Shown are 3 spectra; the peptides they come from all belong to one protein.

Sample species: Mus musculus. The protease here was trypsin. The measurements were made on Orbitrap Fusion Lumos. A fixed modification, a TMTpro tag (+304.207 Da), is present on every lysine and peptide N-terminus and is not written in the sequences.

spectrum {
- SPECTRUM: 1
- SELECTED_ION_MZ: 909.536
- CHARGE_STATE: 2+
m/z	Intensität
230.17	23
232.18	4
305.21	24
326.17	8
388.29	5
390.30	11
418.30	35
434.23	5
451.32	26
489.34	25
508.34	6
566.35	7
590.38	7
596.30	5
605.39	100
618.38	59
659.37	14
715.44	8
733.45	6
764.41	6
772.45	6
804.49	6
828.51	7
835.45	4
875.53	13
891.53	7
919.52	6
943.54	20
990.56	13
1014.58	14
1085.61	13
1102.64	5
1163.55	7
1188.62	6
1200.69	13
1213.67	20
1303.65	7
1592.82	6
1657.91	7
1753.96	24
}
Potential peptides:
* LAEPLDAAQPGK, 99%
Fragment assignments: 305.21 (whole tag), 326.17 (internal-PLD), 390.30 (a1), 418.30 (b1), 451.32 (y1), 489.34 (b2), 508.34 (y2), 590.38 (a3), 596.30 (internal-PLDAAQ), 605.39 (y3), 618.38 (b3), 715.44 (b4), 733.45 (y4), 804.49 (y5), 828.51 (b5), 875.53 (y6), 943.54 (b6), 990.56 (y7), 1014.58 (b7), 1085.61 (b8), 1200.69 (y9), 1213.67 (b9)

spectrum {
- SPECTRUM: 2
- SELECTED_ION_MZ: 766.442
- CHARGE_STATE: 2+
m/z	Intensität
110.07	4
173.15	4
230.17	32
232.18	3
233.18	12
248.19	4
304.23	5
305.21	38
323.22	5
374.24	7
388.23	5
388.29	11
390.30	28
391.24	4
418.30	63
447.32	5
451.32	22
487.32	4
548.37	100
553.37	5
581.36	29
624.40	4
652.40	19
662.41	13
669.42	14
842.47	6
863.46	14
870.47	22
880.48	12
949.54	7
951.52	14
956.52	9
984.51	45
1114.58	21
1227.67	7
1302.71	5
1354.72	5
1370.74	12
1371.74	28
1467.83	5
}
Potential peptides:
* LYAW[+31.9898]NPK, 90%
Fragment assignments: 305.21 (whole tag), 390.30 (a1), 418.30 (b1), 451.32 (y1), 548.37 (y2), 553.37 (a2), 581.36 (b2), 624.40 (a3), 652.40 (b3), 662.41 (y3), 842.47 (a4), 863.46 (y4-17), 870.47 (b4), 880.48 (y4), 951.52 (y5), 956.52 (a5), 984.51 (b5), 1114.58 (y6)

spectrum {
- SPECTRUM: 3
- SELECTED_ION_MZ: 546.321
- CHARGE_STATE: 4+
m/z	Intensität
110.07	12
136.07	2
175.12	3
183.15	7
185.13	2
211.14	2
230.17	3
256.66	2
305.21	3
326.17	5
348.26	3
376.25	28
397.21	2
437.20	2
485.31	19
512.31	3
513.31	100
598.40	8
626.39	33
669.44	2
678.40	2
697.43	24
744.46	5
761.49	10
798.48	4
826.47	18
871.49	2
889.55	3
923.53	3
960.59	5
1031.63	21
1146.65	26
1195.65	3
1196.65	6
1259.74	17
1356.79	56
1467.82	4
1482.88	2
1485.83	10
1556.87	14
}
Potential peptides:
* AHLAEPLDAAQPGKR, 99%
Fragment assignments: 110.07 (Imm-H), 175.12 (y1), 183.15 (internal-PL-28), 185.13 (internal-LA), 211.14 (internal-PL), 305.21 (whole tag), 326.17 (internal-PLD), 348.26 (a1), 376.25 (b1), 397.21 (internal-PLDA), 485.31 (a2), 513.31 (b2), 598.40 (a3), 626.39 (b3), 669.44 (a4), 697.43 (b4), 761.49 (y4), 798.48 (a5), 826.47 (b5), 889.55 (y5), 923.53 (b6), 960.59 (y6), 1031.63 (y7), 1146.65 (y8), 1259.74 (y9), 1356.79 (y10), 1467.82 (y11-18), 1485.83 (y11), 1556.87 (y12)

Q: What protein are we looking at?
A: Cytoplasmic aconitate hydratase (Aco1, P28271).

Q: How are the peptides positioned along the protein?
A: AHLAEPLDAAQPGKR (6-20), LAEPLDAAQPGK (8-19), LYAWNPK (633-639).

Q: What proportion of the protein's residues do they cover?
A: Residues covered: 22; residues in the protein: 889; coverage: 2%.